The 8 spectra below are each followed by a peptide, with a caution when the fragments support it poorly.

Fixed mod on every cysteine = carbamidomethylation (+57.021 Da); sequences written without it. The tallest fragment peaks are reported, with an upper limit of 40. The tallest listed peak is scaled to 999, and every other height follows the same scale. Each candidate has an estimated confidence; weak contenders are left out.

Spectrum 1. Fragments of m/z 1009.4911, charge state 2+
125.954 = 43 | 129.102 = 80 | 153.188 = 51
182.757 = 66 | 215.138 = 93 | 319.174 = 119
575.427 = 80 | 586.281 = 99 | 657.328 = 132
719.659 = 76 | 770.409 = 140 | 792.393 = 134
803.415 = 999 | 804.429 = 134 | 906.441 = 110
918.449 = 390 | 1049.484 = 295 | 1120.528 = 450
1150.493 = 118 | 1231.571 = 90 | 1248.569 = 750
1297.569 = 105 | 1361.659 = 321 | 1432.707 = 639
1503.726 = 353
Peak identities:
ion	m/z
y3+	319.174
b6+	586.281
b7+	657.328
b8+	770.409
y7+	803.415
y8+	918.449
y9+	1049.484
y10+	1120.528
y11-NH3+	1231.571
y11+	1248.569
y12+	1361.659
y13+	1432.707
y14+	1503.726
Matches:
* KADAEAAIQAMN(deam)GQWLGSR | high
PTMs: deamidation on N12; Theoretical neutral mass: 2016.9687 Da

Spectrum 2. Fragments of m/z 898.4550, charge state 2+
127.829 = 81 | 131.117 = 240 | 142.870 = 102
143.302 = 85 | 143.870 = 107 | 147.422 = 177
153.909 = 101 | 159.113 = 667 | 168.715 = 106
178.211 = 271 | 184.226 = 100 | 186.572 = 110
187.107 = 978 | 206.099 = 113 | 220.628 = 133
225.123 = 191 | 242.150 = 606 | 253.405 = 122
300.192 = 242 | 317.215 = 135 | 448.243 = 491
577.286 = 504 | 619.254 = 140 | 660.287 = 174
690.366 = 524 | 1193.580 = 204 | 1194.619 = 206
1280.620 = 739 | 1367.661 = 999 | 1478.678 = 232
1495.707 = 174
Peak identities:
ion	m/z
a2+	159.113
b2+	187.107
int LQ	242.150
b3+	300.192
y4+	448.243
y5+	577.286
y6+	690.366
y11+	1193.580
y12+	1280.620
y13+	1367.661
y14-NH3+	1478.678
y14+	1495.707
Matches:
* SVLQSSSDSTILETAEK at M+1 | high
PTMs: none; Theoretical neutral mass: 1793.8895 Da; Source protein: Protein ELYS isoform X1 (LOC113497343, A0A7E5VWF4); Residues: 1685-1701; Species: Trichoplusia ni

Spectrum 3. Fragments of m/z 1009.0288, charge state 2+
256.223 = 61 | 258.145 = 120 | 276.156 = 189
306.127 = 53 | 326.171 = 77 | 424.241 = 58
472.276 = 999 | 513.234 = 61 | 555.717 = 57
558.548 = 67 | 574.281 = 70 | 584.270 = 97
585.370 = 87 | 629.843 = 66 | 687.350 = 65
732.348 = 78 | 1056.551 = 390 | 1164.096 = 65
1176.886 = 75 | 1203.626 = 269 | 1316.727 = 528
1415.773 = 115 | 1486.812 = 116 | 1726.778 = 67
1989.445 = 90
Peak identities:
ion	m/z
b3+	258.145
y2+	276.156
int PVE	326.171
y4+	472.276
b6-H2O+	513.234
b7-H2O+	584.270
y10+	1056.551
y11+	1203.626
y13+	1415.773
y14+	1486.812
Matches:
* TGVSN(deam)AAVLFGVDEALPVEK | fairly high
PTMs: deamidation on N5; Theoretical neutral mass: 2016.0415 Da; Source protein: Xaa-Pro aminopeptidase 3 (LOC113494580, A0A7E5VKQ5); Residues: 169-188; Species: Trichoplusia ni

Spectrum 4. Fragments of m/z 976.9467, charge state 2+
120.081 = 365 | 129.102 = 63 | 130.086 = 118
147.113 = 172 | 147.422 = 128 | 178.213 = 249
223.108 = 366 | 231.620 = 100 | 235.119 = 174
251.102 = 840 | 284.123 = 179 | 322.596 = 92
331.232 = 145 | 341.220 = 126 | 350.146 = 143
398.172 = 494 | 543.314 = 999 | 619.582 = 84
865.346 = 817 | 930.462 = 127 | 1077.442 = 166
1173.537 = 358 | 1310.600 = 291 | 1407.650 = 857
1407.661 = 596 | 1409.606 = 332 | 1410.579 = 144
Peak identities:
ion	m/z
F immonium	120.081
y1-H2O+	129.102
y1-NH3+	130.086
y1+	147.113
a2+	223.108
int PH	235.119
b2+	251.102
int PDA	284.123
y3+	331.232
int PHD	350.146
b3+	398.172
y5+	543.314
y9+	930.462
y11+	1173.537
y12+	1310.600
y13+	1407.650
Matches:
* SYFFPHDQGNTDPDALK at M+1 | high
PTMs: none; Theoretical neutral mass: 1950.8748 Da; Source protein: Chromosome-associated kinesin KIF4 isoform X2 (LOC113498753, A0A7E5W316); Residues: 1123-1139; Species: Trichoplusia ni

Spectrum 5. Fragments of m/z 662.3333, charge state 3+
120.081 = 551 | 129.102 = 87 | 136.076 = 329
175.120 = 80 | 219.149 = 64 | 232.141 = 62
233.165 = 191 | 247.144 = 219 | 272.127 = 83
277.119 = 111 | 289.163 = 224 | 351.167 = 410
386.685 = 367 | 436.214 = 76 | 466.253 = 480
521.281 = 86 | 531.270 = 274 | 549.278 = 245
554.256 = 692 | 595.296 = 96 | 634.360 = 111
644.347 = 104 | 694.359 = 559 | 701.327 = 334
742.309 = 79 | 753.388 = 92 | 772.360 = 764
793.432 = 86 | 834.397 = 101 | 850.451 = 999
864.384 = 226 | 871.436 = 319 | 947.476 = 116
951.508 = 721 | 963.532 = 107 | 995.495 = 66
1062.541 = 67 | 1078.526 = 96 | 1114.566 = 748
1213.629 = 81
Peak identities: nothing assigned
Matches: unknown

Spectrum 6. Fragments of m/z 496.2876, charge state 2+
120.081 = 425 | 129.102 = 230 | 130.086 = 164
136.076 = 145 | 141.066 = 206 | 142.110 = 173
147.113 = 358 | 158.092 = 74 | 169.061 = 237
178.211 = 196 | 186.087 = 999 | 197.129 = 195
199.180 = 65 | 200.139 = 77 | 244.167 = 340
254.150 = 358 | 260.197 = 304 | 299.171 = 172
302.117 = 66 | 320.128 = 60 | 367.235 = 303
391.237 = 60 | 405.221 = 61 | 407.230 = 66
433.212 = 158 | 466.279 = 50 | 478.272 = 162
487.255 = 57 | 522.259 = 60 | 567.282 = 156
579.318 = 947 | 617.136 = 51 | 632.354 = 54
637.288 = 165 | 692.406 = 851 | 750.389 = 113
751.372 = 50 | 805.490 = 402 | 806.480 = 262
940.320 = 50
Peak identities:
ion	m/z
y1-H2O+	129.102
y1-NH3+	130.086
y1+	147.113
a2+	158.092
b2-NH3+	169.061
b2+	186.087
y2+	260.197
b3+	299.171
int TSM-H2O	302.117
int TSM	320.128
y3+	391.237
int LTSM	433.212
y4+	478.272
y5+	579.318
y6+	692.406
y7+	805.490
Matches:
* ANLLTSMIK at M+1 | high
PTMs: none; Theoretical neutral mass: 989.5580 Da

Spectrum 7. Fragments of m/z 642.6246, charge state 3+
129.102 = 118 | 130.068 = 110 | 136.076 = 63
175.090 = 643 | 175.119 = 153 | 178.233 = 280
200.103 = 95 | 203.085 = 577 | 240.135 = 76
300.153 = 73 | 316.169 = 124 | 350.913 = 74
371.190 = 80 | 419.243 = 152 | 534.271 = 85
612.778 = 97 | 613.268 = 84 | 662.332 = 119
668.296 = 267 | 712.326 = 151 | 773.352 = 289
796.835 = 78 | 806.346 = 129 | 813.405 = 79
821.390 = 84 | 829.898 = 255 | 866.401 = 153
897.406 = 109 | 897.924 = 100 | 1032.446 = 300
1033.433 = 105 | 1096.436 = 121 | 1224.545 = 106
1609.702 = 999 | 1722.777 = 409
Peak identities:
ion	m/z
a2+	175.090
y1+	175.119
int AQ	200.103
b2+	203.085
int LGE	300.153
b3+	316.169
int ALGE	371.190
y3+	419.243
y4+	534.271
y10++	612.778
y5+	662.332
y11-NH3++	668.296
y12++	712.326
y14-NH3++	796.835
y7+	866.401
y16++	897.406
y9-CH4SO+	1032.446
y9+	1096.436
y10+	1224.545
y14+	1609.702
y15+	1722.777
Matches:
* MALGEAQKDDGM(ox)QDMLR at M+1 | high
PTMs: oxidation on M12; Theoretical neutral mass: 1923.8489 Da; Source protein: Nuclear pore complex protein Nup98-Nup96 (LOC113508908, A0A7E5X573); Residues: 1255-1271; Species: Trichoplusia ni

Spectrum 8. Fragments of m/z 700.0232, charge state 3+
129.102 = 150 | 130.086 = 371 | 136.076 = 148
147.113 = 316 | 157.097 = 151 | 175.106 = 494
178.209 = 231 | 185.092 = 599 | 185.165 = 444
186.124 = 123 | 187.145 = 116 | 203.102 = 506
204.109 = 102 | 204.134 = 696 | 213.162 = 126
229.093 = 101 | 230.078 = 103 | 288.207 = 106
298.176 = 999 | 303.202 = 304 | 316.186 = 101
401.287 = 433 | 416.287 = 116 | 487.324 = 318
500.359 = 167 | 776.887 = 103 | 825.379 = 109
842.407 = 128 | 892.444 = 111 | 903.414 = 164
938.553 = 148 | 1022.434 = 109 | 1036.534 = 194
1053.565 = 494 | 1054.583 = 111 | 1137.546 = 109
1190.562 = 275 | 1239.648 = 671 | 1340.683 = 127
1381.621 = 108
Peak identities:
ion	m/z
y1-H2O+	129.102
y1-NH3+	130.086
y1+	147.113
int VG	157.097
a2+	175.106
b2-H2O+	185.092
int LV-CO	185.165
y2-H2O+	186.124
b2+	203.102
y2+	204.134
int LV	213.162
int NN	229.093
int DN	230.078
b3-H2O+	298.176
y3+	303.202
b3+	316.186
y4+	416.287
y5+	487.324
y15++	842.407
y10-NH3+	1036.534
y10+	1053.565
y11+	1239.648
y12+	1340.683
Matches:
* TTLVDNNTWN(deam)NSHIALVGK | fairly high
* TTLVDNNTWNN(deam)SHIALVGK | very low
The peaks do not settle the modification site.
PTMs: deamidation on N10; Theoretical neutral mass: 2097.0491 Da

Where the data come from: Organisms in this study: Spodoptera frugiperda and Trichoplusia ni. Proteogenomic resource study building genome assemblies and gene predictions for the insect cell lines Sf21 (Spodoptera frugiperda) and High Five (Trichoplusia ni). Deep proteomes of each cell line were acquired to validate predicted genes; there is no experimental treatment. Proteins were digested with trypsin. The software merged each recognised isotope cluster into one peak at charge 1.